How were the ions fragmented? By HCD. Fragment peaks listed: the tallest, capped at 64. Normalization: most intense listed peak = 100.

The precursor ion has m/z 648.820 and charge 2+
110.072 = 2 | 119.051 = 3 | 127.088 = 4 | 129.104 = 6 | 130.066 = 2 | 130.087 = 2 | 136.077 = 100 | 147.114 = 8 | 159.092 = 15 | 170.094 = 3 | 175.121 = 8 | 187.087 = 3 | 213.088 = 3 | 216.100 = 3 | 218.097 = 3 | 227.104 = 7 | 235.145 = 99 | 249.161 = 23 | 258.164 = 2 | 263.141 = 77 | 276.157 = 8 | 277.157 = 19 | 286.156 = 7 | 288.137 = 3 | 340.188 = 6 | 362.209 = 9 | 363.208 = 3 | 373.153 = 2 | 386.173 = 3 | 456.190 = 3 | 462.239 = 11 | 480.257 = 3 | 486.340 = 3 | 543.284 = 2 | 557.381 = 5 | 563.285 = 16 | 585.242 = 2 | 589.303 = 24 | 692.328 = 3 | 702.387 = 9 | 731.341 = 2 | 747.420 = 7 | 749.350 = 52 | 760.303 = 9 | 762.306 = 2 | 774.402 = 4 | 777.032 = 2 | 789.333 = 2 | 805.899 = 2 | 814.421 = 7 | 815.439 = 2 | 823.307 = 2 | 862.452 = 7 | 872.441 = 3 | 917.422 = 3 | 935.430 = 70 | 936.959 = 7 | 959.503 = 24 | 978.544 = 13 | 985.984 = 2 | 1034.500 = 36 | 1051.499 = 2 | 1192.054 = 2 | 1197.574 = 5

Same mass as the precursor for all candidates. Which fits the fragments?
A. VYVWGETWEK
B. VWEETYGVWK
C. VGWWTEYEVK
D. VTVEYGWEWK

A

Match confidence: high
Explained peaks:
136.077  Imm-Y
235.145  a2
263.141  b2
935.430  y7
749.350  y6
1034.500  y8
563.285  y4
159.092  Imm-W
462.239  y3
362.209  b3
276.157  y2
147.114  y1
286.156  internal VW
129.104  y1-H2O
1197.574  y9
692.328  y5
917.422  y7-H2O
288.137  internal TW
731.341  y6-H2O
130.087  y1-NH3
373.153  internal WGE